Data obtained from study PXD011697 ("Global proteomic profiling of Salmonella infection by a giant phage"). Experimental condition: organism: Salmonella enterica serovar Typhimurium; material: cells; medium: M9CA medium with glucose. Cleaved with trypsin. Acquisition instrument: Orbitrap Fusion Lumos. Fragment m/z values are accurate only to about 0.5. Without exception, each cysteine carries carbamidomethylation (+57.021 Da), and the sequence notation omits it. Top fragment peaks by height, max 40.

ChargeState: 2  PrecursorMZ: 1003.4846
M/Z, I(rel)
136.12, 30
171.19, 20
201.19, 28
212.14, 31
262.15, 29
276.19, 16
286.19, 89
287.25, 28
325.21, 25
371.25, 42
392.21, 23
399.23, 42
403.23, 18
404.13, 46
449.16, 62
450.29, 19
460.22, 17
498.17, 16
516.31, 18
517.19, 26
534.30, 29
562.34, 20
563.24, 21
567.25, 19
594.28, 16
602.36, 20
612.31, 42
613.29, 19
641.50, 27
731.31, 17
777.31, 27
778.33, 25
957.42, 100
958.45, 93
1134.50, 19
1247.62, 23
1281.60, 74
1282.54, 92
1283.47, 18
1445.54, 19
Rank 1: GIDIYYPNLPEEQANNR (firm, 99%)
PTMs: none
Elemental formula: C88H132N24O30
Precursor mass error: +0.3 ppm
Intensity explained: 41%
Bonds covered: 9 of 16
Order not shown by the fragments: G1-I2, P7-L9, P10-E11, Q13-A14, N15-R17
Ion assignments:
136.12: imm. Y
171.19: b2
286.19: b3
371.25: a4
399.23: b4
403.23: y3
534.30: a5
562.34: b5
602.36: y5
641.50: y11^2
731.31: y6
957.42: y8
1247.62: a11
1281.60: y11